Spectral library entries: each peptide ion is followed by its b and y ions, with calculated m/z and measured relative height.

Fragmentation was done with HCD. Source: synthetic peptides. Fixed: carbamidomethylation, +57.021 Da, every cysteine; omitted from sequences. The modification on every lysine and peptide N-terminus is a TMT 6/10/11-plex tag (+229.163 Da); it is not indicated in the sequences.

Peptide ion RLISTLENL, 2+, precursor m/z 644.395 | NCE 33
132.102 6 y1+
246.145 21 y2+
350.239 3 b4++
375.187 4 y3+
386.271 5 b1+
400.763 11 b5++
457.305 19 b6++
499.355 2 b2+
521.827 100 b7++
578.848 96 b8++
612.439 6 b3+
699.471 2 b4+
800.519 5 b5+
913.603 10 b6+
1042.646 22 b7+
1156.689 4 b8+

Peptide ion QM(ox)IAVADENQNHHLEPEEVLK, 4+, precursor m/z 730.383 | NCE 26
245.184 4 y2++
376.276 47 y1+
472.287 68 y6++
489.360 74 y2+
505.264 6 b2+
578.612 2 b13+++
588.428 26 y3+
605.990 2 y13+++
616.307 4 b14+++
618.348 6 b3+
649.004 2 y14+++
659.321 47 b15+++
661.880 2 y9++
687.346 2 y15+++
689.385 17 b4+
691.672 9 b16+++
711.025 4 y16+++
717.471 23 y4+
734.686 26 b17+++
744.048 2 y17+++
777.701 72 b18+++
787.430 4 y11++
788.454 11 b5+
798.885 2 b12++
810.723 38 b19+++
846.513 6 y5+
848.418 6 b20+++
851.460 2 y12++
859.491 4 b6+
867.415 13 b13++
908.481 6 y13++
923.957 15 b14++
943.566 26 y6+
973.003 6 y14++
974.518 11 b7+
988.478 100 b15++
1030.516 13 y15++
1066.035 13 y16++
1072.609 2 y7+
1101.526 4 b17++
1103.560 2 b8+
1115.569 6 y17++
1166.047 11 b18++
1215.582 4 b19++

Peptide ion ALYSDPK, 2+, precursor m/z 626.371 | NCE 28
301.207 16 b1+
376.276 11 y1+
414.291 12 b2+
473.328 100 y2+
577.355 7 b3+
664.387 3 b4+
675.387 4 y4+
779.414 58 b5+
838.451 4 y5+
951.535 4 y6+